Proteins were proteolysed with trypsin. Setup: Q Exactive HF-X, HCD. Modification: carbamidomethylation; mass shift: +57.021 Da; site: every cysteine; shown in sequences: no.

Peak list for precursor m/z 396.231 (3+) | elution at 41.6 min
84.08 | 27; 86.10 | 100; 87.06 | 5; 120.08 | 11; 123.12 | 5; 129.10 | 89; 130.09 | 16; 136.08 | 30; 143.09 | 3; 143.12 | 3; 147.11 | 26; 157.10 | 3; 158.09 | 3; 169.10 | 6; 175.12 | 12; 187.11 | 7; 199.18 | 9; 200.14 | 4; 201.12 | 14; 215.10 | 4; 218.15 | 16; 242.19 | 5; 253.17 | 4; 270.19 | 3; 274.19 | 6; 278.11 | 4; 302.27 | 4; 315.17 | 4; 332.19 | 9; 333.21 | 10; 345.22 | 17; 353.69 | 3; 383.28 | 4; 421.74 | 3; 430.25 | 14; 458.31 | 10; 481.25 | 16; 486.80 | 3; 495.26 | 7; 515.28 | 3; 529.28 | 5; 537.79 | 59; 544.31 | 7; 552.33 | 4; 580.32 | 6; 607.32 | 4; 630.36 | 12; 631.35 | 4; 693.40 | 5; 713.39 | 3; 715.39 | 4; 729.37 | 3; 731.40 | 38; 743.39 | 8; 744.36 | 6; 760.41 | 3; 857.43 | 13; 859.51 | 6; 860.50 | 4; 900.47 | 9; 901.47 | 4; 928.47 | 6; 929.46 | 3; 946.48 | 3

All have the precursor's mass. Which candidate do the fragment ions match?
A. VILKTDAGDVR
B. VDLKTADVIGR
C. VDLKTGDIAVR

VDLKTGDIAVR, listed as C. Matches (b and y ions) = 3 for A, 10 for B and 12 for C.

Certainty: 99%
Peak annotations:
175.12	y1
274.19	y2
345.22	y3
458.31	y4
630.36	y6
731.40	y7
859.51	y8
430.25	y8++
486.80	y9++
544.31	y10++
215.10	b2
729.37	b7
158.09	y1-NH3
713.39	y7-H2O
421.74	y8-NH3++
187.11	a2
84.08	K-NH3 immonium
86.10	L/I immonium